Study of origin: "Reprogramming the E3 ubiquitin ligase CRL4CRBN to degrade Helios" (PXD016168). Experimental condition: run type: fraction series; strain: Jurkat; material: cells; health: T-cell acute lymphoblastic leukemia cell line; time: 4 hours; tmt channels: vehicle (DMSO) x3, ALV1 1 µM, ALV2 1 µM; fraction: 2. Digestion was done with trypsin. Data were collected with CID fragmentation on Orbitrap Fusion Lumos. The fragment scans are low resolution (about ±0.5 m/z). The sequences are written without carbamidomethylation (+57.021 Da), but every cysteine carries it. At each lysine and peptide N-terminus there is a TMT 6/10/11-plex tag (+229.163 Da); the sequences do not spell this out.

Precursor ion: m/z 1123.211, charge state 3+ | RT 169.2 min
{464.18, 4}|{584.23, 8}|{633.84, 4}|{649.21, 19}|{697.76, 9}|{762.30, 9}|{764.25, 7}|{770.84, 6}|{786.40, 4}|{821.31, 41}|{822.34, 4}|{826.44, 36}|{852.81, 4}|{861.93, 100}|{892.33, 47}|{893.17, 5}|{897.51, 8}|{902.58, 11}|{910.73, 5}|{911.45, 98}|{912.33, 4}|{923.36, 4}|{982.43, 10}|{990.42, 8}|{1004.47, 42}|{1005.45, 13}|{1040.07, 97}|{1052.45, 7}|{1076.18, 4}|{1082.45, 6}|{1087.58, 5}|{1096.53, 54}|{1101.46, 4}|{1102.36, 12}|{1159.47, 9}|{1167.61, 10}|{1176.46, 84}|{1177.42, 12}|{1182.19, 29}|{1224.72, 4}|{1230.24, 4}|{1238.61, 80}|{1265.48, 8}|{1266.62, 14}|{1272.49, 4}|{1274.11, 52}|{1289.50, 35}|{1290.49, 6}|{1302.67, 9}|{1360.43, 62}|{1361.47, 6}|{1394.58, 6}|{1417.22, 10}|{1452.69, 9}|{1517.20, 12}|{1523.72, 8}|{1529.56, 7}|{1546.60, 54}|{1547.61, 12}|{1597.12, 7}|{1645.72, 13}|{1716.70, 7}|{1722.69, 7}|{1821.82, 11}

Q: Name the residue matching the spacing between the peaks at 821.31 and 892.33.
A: A difference of 71.02 is observed; it matches alanine (A), residue mass 71.04.

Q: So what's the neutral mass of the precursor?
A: Neutral mass: 3366.611 Da; formula: (m/z − 1.00728) × 3.

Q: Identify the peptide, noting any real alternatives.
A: LLNSEHEDVQEQAVWALGNIAGDNAECR
Assignment confidence: very high

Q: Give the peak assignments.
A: y3 464.18, b8++ 584.23, b9++ 633.84, y5 649.21, b10++ 697.76, b11++ 762.30, y6 764.25, b5 786.40, y7 821.31, y7 iso1 822.34, b12++ 826.44, b13++ 861.93, y8 892.33, y8 iso1 893.17, b14-H2O++ 902.58, b14++ 911.45, b15++ 1004.47, b16++ 1040.07, b7 1052.45, b17-H2O++ 1087.58, b17++ 1096.53, y10-NH3 1102.36, y11-NH3 1159.47, b8 1167.61, y11 1176.46, y11 iso1 1177.42, b19++ 1182.19, b20++ 1238.61, b9 1266.62, y12-NH3 1272.49, b21++ 1274.11, y12 1289.50, y12 iso1 1290.49, b22++ 1302.67, y13 or b23++ 1360.43, b10 1394.58, b24++ 1417.22, b25++ 1452.69, b26++ 1517.20, b11 1523.72, y14-NH3 1529.56, y14 1546.60, y14 iso1 1547.61, b27++ 1597.12, y15 1645.72, y16 1716.70, b13 1722.69, b14 1821.82

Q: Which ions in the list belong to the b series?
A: b5, b7, b8, b9, b10, b11, b12, b13, b14, b15, b16, b17, b19, b20, b21, b22, b24, b25, b26 and b27.